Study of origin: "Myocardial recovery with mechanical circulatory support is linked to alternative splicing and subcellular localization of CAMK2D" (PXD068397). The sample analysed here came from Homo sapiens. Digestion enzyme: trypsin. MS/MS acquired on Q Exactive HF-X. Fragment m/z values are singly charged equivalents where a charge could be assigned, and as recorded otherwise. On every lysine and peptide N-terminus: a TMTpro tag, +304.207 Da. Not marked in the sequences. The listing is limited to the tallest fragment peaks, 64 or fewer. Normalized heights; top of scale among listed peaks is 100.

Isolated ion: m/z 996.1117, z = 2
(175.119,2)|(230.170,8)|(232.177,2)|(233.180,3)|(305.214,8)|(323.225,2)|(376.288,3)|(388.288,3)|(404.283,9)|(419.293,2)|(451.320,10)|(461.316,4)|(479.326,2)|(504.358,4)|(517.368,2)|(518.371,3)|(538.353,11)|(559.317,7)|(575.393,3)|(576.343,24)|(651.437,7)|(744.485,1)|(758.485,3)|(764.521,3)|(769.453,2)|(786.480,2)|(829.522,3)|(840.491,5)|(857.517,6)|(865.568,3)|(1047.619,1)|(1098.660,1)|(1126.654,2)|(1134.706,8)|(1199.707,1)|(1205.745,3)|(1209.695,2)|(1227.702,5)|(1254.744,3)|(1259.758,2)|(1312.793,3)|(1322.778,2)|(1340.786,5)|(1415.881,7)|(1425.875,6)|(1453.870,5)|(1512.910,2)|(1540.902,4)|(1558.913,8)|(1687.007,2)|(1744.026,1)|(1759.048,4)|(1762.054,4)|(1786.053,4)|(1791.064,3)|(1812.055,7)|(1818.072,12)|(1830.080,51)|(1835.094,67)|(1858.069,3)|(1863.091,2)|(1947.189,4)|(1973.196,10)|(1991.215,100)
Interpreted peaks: y(1) 451.320; y(2) 538.353; y(3) 651.437; y(4) 764.521; y(5) 865.568; y(8) 1134.706; y(9) 1205.745; y(11) 1415.881; b(1) 461.316; b(2) 576.343; b(4) 786.480; b(5) 857.517; b(8) 1126.654; b(9) 1227.702; b(10) 1340.786; b(11) 1453.870; b(12) 1540.902; y(12)-H2O 1512.910; b(2)-NH3 559.317; b(4)-NH3 769.453; b(5)-NH3 840.491; b(9)-H2O 1209.695; b(10)-H2O 1322.778; a(4) 758.485; a(5) 829.522; a(8) 1098.660; a(9) 1199.707; a(10) 1312.793; a(11) 1425.875; precursor 1991.215; tag ion 305.214
Candidates:
* RDPIAPTATLLSK (99%)
Matched intensity: 52%
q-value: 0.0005
Protein's organism: Homo sapiens
Residues whose order the peaks leave open: P3-I4, P6-A8